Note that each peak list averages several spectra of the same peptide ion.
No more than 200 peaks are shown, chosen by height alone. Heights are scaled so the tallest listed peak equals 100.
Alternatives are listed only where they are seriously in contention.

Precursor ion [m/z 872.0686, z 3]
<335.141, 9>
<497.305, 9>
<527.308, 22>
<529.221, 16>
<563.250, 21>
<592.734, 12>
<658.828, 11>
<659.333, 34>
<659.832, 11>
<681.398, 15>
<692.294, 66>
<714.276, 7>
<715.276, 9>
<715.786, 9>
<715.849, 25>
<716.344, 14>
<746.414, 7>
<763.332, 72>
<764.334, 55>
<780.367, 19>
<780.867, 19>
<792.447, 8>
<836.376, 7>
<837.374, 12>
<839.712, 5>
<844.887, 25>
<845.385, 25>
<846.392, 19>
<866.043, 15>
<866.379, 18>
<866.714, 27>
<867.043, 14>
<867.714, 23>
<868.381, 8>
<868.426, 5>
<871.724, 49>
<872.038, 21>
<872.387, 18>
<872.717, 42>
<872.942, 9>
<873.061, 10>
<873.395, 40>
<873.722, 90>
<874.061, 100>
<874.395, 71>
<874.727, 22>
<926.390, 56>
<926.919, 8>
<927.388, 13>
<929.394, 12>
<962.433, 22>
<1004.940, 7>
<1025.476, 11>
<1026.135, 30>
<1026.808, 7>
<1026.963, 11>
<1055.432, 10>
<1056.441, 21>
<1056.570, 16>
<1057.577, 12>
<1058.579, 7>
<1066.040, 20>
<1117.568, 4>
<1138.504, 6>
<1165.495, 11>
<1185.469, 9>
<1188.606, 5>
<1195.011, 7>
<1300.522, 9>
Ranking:
#1 LINRPSIFDMENEEYAEDLC[Carbamidomethyl]R - very high, 99%
Formula: C111H172N30O39S2; Share of listed intensity explained: 41%; Bond coverage: 12 of 20
Identified fragments:
335.14 → y2
497.31 → b4
563.25 → y4
592.73 → y9^2+
658.83 → b11^2+
681.40 → b6
692.29 → y5
714.28 → y11^2+
715.85 → b12^2+
716.34 → b12^2+ isotope
763.33 → y6
764.33 → y6 isotope
780.37 → b13^2+
780.87 → b13^2+ isotope
836.38 → b14-NH3^2+
844.89 → b14^2+
845.39 → b14^2+ isotope
866.04 → prec-H2O^3+
866.38 → prec-H2O^3+ isotope
866.71 → prec-H2O^3+ 2nd isotope
867.04 → prec-H2O^3+ 3rd isotope
926.39 → y7
927.39 → y7 isotope
1055.43 → y8
1056.57 → b9
1057.58 → b9 isotope
1058.58 → b9 2nd isotope

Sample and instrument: Source species: Zea mays. Fragmentation: CID.